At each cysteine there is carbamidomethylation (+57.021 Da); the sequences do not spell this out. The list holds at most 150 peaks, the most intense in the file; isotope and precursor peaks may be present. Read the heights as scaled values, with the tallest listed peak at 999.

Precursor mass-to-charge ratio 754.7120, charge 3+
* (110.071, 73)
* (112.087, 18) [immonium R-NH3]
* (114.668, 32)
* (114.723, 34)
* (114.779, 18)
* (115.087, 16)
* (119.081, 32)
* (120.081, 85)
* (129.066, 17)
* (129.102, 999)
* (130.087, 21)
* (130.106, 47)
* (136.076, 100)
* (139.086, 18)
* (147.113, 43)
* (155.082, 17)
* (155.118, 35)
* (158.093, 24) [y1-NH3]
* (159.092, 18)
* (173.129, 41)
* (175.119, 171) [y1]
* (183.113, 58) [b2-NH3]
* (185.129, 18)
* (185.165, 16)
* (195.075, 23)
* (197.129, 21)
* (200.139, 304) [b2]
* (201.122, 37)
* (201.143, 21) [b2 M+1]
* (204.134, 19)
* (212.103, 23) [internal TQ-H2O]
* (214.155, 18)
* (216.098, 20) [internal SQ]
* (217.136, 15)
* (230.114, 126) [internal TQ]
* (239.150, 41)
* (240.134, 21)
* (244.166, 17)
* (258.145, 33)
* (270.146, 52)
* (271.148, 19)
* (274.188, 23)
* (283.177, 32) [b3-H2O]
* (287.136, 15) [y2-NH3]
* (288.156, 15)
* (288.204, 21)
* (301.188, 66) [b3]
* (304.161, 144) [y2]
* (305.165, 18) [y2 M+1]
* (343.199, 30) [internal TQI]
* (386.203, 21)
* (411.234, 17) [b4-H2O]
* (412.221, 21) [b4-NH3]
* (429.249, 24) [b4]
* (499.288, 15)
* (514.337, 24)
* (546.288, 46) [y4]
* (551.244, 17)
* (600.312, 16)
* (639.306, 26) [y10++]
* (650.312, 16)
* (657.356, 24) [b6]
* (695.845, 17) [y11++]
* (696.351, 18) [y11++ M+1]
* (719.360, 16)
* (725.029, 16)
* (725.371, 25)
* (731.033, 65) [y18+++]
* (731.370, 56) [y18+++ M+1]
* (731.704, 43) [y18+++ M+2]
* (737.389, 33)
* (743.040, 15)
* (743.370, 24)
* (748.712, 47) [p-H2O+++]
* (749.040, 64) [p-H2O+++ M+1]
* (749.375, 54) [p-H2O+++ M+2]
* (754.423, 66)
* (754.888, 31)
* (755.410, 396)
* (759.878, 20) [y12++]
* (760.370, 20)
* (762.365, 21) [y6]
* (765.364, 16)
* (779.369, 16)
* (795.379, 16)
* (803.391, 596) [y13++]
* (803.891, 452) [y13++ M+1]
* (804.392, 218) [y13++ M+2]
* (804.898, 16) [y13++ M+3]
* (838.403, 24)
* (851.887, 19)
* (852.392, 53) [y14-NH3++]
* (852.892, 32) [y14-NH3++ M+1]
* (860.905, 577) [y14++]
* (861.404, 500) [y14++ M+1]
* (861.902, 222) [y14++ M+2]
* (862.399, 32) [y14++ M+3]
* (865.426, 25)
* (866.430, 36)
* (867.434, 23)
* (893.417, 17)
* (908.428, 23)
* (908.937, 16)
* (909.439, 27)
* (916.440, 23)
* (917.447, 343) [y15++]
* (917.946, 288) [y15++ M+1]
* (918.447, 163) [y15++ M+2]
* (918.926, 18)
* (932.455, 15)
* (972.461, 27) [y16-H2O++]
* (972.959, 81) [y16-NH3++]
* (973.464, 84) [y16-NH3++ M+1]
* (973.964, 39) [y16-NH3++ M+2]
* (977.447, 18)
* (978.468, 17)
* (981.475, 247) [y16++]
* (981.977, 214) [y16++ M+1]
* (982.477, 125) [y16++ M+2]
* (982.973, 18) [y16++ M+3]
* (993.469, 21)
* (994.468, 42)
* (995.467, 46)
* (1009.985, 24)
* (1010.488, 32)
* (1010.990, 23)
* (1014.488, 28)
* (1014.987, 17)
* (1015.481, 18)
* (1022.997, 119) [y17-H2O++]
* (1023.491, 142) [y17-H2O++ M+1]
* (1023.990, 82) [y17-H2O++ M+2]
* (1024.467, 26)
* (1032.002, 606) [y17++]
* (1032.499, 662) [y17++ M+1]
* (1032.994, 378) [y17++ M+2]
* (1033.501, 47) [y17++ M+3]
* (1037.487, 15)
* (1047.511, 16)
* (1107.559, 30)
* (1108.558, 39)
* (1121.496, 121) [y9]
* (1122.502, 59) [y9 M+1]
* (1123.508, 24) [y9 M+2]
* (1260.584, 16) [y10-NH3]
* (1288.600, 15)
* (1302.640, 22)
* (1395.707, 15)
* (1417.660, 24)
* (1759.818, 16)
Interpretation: AKTQIN(+0.98)SQLRPMMSELEER
Assignment confidence: 99%
Modifications: deamidation on N6 | Elemental formula: C93H160N28O33S2 | Monoisotopic mass: 2261.1144 Da | Precursor mass error: -0.1 ppm | Explained intensity: 69% | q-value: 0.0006 | Protein match: Laminin subunit gamma-2 (LAMC2, Q13753) | Measured neutral mass: 2261.114 Da

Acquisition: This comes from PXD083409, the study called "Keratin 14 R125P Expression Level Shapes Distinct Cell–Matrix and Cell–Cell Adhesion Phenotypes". Origin (species): Homo sapiens. Cells grown 72 h, crosslinked with DTBP, lysed in RIPA, cell bodies washed off, adhesion complexes scraped, acetone-precipitated, in-gel trypsin digested; nanoLC-MS/MS (UltiMate 3000, Q Exactive HF, 60 min gradient), Mascot/Scaffold spectral counting. Conditions of this sample: material: integrin adhesion complexes from keratinocytes; time: 72 h culture; extract: DTBP-crosslinked integrin adhesion complex isolation, in-gel trypsin digestion. The digestion used trypsin. Analysis was carried out on Q Exactive HF.